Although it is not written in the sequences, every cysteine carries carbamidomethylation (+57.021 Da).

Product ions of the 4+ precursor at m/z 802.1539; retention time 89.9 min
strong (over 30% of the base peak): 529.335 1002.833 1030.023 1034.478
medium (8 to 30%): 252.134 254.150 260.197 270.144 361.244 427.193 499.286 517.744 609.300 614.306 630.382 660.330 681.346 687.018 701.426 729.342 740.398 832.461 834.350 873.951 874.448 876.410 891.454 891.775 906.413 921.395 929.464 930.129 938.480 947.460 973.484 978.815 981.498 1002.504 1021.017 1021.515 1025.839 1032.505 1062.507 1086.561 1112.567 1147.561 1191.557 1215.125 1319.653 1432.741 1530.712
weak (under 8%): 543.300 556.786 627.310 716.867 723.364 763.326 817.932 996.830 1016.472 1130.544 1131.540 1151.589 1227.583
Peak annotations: 260.197: y2, 361.244: y3, 529.335: y5, 630.382: y6, 701.426: y7, 832.461: y8, 1062.507: y10, 1191.557: y11, 1319.653: y12, 660.330: y12^2, 1432.741: y13, 716.867: y13^2, 873.951: y16^2, 981.498: y18^2, 1030.023: y19^2, 687.018: y19^3, 1086.561: y20^2, 1215.125: y22^2, 891.454: y24^3, 978.815: y26^3, 1002.504: y27^3, 906.413: b8, 1034.478: b9, 517.744: b9^2, 1147.561: b10, 1021.017: y19-H2O^2, 1021.515: y19-NH3^2, 254.150: b3-H2O, 1016.472: b9-H2O, 1130.544: b10-NH3, 1227.583: b11-NH3, 252.134: int. ATP-H2O, 270.144: int. ATP, 427.193: int. PSQN, 499.286: int. KEQL, 627.310: int. PSQNSL, 874.448: y16^2+i, 1002.833: y27^3+i, 1131.540: b10-NH3+i
Assignment: ISAFDDKEQLPSQNSLIKEDDMATPATLK
ID confidence: 99%
Lower-ranked matches: none
PTMs: none; Mass error: +0.1 ppm; Intensity explained: 72%; Bonds covered: 19 of 28; Source protein: MACPF domain-containing protein (NEMVEDRAFT_v1g196263, A7RF41); Neutral mass: 3204.586 Da

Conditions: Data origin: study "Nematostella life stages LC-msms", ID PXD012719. The sample is from Nematostella vectensis. Proteins were subjected to digestion with trypsin. Measured on Q Exactive (HCD).